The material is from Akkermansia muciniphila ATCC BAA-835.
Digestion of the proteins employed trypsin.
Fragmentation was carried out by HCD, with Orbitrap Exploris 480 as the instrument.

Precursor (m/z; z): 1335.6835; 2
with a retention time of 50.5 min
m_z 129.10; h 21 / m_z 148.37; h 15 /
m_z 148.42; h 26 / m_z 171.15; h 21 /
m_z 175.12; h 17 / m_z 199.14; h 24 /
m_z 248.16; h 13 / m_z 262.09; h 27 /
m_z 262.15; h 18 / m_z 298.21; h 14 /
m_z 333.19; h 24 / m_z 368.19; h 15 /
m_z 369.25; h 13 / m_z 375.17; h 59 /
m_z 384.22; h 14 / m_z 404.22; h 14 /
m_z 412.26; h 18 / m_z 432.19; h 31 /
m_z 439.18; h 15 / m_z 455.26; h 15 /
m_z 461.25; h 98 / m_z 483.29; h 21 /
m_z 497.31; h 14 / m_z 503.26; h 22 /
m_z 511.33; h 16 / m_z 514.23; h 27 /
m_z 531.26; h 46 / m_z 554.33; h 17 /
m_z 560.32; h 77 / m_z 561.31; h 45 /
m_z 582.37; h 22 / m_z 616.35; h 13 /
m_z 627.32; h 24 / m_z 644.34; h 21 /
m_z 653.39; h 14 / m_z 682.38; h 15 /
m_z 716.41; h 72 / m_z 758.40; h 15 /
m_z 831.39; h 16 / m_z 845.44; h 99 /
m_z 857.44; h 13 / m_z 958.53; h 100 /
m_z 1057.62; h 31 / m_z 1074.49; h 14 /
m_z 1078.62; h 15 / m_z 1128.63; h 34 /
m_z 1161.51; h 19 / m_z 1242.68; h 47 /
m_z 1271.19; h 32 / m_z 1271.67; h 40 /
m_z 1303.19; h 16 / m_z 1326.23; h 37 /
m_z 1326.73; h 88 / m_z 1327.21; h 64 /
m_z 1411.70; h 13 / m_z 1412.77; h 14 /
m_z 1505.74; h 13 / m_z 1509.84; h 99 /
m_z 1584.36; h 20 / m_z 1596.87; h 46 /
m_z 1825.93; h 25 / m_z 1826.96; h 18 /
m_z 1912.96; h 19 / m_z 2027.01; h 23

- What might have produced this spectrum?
  M[Oxidation]NIGVLNSGGDSPGLNAVIEGVVGAASR
ID confidence: very strong, 99%

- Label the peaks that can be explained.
  171.15: int(VV-CO); 175.12: y1; 199.14: int(VV); 262.09: b2; 262.15: y2; 333.19: y3; 368.19: b4-CH4SO; 375.17: b3; 384.22: int(NIGV); 404.22: y4; 432.19: b4; 461.25: y5; 503.26: a5; 514.23: b5-NH3; 531.26: b5; 560.32: y6; 616.35: a6; 627.32: b6-NH3; 644.34: b6; 716.41: y8; 758.40: b7; 845.44: y9; 958.53: y10; 1074.49: b11; 1128.63: y12; 1161.51: b12; 1242.68: y13; 1412.77: y15; 1509.84: y16; 1596.87: y17; 1825.93: b19; 1912.96: y21; 2027.01: y22